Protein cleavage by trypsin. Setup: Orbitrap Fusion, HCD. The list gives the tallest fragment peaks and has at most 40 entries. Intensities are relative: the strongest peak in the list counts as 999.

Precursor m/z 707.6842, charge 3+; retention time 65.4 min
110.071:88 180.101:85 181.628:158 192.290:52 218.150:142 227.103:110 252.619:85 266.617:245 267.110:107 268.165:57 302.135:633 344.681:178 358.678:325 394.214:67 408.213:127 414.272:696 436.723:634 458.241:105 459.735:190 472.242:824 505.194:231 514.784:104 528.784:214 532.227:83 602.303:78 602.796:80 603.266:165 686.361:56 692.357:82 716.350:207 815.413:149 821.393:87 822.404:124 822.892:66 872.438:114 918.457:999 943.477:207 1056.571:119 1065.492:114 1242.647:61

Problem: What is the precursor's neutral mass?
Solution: The neutral mass is 2120.031 Da, from (m/z − 1.00728) × 3.

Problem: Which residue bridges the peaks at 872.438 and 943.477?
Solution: A gap of 71.039 fits alanine (A), residue mass 71.037.

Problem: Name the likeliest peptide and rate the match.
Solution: HEAGHALVGALM(ox)PEYDPVAK, probability 99%

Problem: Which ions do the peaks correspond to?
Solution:
imm. H 110.071
y2 218.150
internal PE 227.103
b5²⁺ 266.617
b2 267.110
internal PVA 268.165
b6²⁺ 302.135
b7²⁺ 358.678
b8²⁺ 408.213
y4 414.272
b9²⁺ 436.723
y8²⁺ 459.735
b10²⁺ 472.242
internal PEYD 505.194
b11²⁺ 528.784
b5 532.227
b12²⁺ 602.303
b6 603.266
y6 692.357
b7 716.350
b8 815.413
b9 872.438
y8 918.457
b10 943.477
b11 1056.571
y9 1065.492

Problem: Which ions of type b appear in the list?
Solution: b2, b5, b6, b7, b8, b9, b10, b11 and b12.

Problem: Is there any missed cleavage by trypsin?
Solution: Count: 0.

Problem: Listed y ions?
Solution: y2, y4, y6, y8 and y9.